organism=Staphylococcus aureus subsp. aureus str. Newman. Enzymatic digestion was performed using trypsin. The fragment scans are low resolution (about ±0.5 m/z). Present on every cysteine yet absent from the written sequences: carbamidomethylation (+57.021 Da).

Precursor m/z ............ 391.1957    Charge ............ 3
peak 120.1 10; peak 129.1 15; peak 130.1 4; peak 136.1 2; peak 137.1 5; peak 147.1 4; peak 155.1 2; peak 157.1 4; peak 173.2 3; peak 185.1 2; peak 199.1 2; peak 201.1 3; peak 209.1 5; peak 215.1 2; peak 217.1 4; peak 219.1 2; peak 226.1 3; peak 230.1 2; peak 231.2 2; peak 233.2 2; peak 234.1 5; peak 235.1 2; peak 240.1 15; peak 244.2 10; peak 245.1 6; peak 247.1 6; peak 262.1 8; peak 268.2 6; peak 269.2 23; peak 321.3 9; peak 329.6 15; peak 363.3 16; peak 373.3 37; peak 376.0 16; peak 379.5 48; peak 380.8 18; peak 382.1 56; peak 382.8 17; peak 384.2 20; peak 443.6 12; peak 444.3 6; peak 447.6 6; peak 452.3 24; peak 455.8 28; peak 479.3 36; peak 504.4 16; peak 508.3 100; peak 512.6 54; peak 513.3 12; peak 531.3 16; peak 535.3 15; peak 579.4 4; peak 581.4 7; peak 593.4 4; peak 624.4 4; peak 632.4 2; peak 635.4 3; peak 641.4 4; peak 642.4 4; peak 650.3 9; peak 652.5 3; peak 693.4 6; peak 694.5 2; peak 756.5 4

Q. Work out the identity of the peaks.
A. y1 +K(+8.01) = 155.1, y2 +N = 269.2, y3 +D = 384.2, y4 +F = 531.3, y7 2+ +K(+8.01)NE = 455.8, y8 2+ +N = 512.6, b2 +FN = 262.1, b5 +K(+8.01)NE = 641.4, b5 2+ = 321.3, b7 2+ +FD = 452.3, b2-H2O = 244.2, a2 = 234.1, Imm-F = 120.1

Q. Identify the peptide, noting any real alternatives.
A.
* FNK(+8.01)NEFDNK(+8.01) (0.99)